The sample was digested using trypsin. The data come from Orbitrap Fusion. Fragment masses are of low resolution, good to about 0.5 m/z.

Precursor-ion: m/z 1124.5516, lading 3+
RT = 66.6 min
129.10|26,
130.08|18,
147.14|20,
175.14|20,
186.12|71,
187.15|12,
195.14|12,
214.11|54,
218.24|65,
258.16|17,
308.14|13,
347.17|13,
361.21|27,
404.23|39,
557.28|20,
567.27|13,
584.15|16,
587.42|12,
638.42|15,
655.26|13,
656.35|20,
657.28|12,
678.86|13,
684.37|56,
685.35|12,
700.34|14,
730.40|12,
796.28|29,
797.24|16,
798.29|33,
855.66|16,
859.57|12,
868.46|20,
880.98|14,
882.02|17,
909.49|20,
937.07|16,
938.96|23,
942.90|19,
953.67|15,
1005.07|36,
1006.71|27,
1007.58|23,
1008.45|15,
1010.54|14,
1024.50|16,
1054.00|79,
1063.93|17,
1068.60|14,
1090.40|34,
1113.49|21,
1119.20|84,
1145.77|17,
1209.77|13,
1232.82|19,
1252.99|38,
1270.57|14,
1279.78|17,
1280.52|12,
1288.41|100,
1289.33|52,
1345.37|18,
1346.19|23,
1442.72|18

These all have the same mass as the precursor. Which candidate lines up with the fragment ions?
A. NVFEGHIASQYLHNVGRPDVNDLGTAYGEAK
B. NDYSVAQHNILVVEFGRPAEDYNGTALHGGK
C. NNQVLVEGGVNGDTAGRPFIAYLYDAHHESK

The answer is NVFEGHIASQYLHNVGRPDVNDLGTAYGEAK, option A.

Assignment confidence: 0.99
Identified fragments: 147.14 y1; 218.24 y2; 347.17 y3; 404.23 y4; 567.27 y5; 638.42 y6; 796.28 y8; 909.49 y9; 1024.50 y10; 1063.93 y20^2; 1252.99 y23^2; 1288.41 y24^2; 214.11 b2; 361.21 b3; 684.37 b6; 868.46 b8; 855.66 b15^2; 1010.54 b18^2; 129.10 y1-H2O; 186.12 a2; 656.35 a6; 685.35 b6 13C; 797.24 y8 13C